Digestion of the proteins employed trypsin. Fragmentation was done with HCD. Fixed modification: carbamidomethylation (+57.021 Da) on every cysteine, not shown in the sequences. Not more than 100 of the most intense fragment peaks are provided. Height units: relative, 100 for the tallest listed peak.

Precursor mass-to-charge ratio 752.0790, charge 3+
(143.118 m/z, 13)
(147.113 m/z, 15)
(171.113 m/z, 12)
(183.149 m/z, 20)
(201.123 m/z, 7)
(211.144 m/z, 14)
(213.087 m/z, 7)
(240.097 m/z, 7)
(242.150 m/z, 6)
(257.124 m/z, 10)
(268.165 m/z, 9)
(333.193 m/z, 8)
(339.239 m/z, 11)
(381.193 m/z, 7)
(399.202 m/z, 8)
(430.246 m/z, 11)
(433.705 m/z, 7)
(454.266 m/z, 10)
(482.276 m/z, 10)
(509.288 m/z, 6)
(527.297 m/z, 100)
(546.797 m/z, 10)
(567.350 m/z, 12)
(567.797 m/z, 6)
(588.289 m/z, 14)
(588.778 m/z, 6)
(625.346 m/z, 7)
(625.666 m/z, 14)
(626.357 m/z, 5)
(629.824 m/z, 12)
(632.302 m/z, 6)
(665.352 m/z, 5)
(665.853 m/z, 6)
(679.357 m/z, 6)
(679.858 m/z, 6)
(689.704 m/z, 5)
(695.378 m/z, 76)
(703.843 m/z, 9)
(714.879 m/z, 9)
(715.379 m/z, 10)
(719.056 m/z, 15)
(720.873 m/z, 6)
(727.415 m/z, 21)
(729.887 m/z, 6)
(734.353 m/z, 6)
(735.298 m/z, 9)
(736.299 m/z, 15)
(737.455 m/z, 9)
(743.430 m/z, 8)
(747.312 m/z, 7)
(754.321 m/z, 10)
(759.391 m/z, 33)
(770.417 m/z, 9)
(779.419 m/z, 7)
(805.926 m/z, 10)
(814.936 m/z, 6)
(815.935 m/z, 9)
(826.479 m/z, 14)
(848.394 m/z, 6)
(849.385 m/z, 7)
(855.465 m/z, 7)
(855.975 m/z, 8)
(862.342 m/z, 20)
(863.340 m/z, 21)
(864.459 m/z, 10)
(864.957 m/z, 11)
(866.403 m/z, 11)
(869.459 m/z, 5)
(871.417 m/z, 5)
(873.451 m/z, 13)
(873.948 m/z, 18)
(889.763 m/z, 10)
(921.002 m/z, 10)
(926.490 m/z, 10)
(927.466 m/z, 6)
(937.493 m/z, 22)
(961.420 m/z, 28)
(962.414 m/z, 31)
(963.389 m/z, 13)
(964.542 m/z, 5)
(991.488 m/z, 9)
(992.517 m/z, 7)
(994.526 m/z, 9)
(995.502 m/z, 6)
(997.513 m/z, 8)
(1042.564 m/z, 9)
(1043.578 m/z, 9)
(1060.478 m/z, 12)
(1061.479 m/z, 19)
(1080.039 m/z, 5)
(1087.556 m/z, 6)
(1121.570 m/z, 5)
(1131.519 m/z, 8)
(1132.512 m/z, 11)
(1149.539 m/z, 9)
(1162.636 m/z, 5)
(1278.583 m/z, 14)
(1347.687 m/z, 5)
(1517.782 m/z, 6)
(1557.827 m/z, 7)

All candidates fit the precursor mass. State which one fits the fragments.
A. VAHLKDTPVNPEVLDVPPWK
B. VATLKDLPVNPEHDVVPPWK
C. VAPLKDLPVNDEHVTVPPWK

The answer is C, VAPLKDLPVNDEHVTVPPWK.

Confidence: 99%
What each peak is:
143.118 a2
147.113 y1
171.113 b2
268.165 b3
333.193 y2
339.239 int. PLK
381.193 int. PPW
430.246 y3
454.266 int. PLKD
482.276 y8^2+
509.288 y4-H2O
527.297 y4
546.797 y9^2+
567.350 int. PLKDL
695.378 y18^3+
714.879 b13^2+
715.379 b13^2+ 13C
719.056 y19^3+
727.415 y6
737.455 b7
759.391 y13^2+
805.926 b15-H2O^2+
814.936 b15^2+
815.935 y14^2+
826.479 y7
855.465 b16-H2O^2+
855.975 b16-H2O^2+ 13C
864.459 b16^2+
864.957 b16^2+ 13C
873.451 y15^2+
873.948 y15^2+ 13C
937.493 y16^2+
1042.564 y18^2+
1162.636 b11
1517.782 y13